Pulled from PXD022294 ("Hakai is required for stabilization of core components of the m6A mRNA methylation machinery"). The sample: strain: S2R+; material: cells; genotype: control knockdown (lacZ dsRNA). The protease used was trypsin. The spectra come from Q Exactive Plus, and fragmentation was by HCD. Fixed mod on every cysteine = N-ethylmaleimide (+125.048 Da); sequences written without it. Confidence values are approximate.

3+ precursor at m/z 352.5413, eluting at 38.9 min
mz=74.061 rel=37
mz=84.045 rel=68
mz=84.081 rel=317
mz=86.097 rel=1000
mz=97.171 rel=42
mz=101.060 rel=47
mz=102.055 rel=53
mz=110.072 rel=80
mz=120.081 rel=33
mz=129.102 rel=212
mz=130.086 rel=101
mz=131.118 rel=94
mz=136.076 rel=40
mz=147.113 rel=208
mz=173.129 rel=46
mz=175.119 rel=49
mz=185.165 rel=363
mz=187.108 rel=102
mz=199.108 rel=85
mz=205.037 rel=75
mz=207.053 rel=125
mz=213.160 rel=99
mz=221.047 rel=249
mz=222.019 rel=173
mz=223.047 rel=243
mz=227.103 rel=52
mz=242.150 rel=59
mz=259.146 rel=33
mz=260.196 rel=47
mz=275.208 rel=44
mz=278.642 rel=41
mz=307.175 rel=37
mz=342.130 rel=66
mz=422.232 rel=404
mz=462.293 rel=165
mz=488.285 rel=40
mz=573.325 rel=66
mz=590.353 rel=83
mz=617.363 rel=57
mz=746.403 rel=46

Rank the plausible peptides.
1) LVPEDVQKK	99%

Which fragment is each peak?
86.097: Imm-L/I; 422.232: y7++; 185.165: a2+; 84.081: Imm-K-NH3; 129.102: y1-H2O+; 147.113: y1+; 130.086: y1-NH3+; 213.160: b2+; 199.108: int(PE-CO); 84.045: Imm-E-H2O; 342.130: int(PED); 617.363: y5+; 102.055: Imm-E; 227.103: int(PE); 746.403: y6+; 275.208: y2+; 74.061: y1++